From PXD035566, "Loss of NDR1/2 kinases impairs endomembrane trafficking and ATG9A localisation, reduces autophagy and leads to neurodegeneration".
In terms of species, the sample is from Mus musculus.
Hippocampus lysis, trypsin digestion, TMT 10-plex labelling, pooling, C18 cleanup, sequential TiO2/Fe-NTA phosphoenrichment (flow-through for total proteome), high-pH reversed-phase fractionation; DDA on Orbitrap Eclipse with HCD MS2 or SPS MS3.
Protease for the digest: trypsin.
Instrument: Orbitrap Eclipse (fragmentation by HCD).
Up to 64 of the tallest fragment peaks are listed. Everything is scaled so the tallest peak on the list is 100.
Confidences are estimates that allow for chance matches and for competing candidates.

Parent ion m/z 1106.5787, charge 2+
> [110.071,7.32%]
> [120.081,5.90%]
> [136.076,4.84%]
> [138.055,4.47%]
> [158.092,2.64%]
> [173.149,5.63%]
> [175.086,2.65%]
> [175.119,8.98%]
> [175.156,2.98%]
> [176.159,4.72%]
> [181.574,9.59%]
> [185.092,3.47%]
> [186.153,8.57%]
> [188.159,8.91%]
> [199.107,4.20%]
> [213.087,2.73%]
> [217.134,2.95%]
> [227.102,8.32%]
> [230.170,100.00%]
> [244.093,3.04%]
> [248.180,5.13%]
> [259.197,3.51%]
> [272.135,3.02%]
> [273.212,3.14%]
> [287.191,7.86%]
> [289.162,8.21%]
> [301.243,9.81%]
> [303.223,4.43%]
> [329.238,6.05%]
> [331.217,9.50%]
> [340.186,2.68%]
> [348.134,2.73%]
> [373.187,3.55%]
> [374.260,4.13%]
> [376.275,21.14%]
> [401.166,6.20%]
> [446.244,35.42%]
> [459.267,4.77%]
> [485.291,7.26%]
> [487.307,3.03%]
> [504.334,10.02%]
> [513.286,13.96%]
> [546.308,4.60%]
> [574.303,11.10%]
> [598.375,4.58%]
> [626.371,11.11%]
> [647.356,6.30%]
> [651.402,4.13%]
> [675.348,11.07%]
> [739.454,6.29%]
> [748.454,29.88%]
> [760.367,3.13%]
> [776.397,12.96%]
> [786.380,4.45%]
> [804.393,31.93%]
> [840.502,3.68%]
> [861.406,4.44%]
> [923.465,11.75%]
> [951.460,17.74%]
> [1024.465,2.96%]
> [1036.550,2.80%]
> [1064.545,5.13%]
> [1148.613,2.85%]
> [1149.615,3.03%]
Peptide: (tmt)-TDQTEFIPSTDPFQK(tmt)
Certainty: 0.99
PTMs: a TMT 6/10/11-plex tag on the N-terminus and a TMT 6/10/11-plex tag on K15
Elemental formula: C94[13C]8H156N20[15N]2O32
Monoisotopic mass: 2211.1465 Da
Precursor mass error: -1.7 ppm
Explained intensity: 63%
Protein's organism: Mus musculus
Neutral mass: 2211.143 Da
Order taken from the database: P8-D11
Assignments:
| m/z | ion |
|---|---|
| 120.08 | immonium F |
| 230.17 | tag ion |
| 303.22 | a1 |
| 331.22 | b1 |
| 373.19 | int(PFQ) |
| 376.28 | y1 |
| 401.17 | int(PSTD) |
| 446.24 | b2 |
| 487.31 | y2-NH3 |
| 504.33 | y2 |
| 546.31 | a3 |
| 574.30 | b3 |
| 647.36 | a4 |
| 651.40 | y3 |
| 675.35 | b4 |
| 748.45 | y4 |
| 776.40 | a5 |
| 786.38 | b5-H2O |
| 804.39 | b5 |
| 923.47 | a6 |
| 951.46 | b6 |
| 1036.55 | a7 |
| 1064.55 | b7 |
| 1148.61 | y8 |
| 1149.62 | y8 isotope |